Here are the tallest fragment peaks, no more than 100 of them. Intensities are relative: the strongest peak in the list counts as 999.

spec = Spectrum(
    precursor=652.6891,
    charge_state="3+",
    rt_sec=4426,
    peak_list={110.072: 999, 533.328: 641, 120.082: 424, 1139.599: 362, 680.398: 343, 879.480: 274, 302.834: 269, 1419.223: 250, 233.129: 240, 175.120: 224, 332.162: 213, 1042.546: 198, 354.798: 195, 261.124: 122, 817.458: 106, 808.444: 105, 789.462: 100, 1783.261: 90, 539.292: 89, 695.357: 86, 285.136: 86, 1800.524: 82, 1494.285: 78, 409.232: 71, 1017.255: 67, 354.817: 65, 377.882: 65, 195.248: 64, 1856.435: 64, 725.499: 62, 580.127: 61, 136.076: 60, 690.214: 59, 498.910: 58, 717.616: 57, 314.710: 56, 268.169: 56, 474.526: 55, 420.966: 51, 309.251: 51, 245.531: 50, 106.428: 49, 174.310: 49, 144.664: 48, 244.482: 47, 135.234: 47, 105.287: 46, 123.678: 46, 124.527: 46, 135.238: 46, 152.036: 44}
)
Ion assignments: 175.120 is y1 +R, 695.357 is y5, 808.444 is y6 +I, 879.480 is y7 +A, 1042.546 is y8 +Y, 1139.599 is y9 +P, 533.328 is b2 +(tmtpro)-LD, 680.398 is b3 +F, 817.458 is b4 +H, 409.232 is b4^2+, 539.292 is b6^2+ +PY, 789.462 is a4, 233.129 is internal-PY-CO, 261.124 is internal-PY, 285.136 is internal-FH, 332.162 is internal-PYA, 110.072 is imm. H, 120.082 is imm. F, 136.076 is imm. Y
Proposed sequence: (tmtpro)-LDFHPYAIFLMER (almost certain, 99%)
Elemental formula: C87[13C]7H139N19[15N]2O22S
Bonds covered: 8 of 12
Protein match: Prostacyclin synthase (Ptgis, O35074)
Observed mass: 1955.045 Da

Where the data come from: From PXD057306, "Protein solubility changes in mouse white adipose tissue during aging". Source species: Mus musculus. Sample conditions: run type: fraction series; material: white adipose tissue; fraction: basic pH reverse phase fraction 12. The proteins were cleaved with trypsin. Peptides were fragmented with HCD and the spectra were recorded on Q Exactive HF.